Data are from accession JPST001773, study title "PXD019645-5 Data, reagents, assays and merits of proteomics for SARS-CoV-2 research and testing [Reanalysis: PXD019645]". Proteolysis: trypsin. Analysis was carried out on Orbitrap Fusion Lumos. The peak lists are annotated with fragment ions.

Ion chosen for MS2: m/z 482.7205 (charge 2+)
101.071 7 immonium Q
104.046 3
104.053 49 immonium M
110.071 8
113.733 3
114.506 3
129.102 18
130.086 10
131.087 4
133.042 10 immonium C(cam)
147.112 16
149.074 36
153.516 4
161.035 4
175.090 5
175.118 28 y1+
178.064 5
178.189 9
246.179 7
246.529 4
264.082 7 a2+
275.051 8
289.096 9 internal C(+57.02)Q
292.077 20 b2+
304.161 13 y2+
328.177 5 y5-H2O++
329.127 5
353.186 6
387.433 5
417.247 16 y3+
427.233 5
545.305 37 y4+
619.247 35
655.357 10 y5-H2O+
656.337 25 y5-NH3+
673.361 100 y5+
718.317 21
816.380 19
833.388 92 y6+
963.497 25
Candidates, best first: {"MC(+57.02)QQLER": "99%"}
Calculated mass: 963.4266 Da | Precursor mass error: -0.2 ppm | Backbone bonds with an ion: 6 of 6 | Observed mass: 963.426 Da | Order taken from the database: none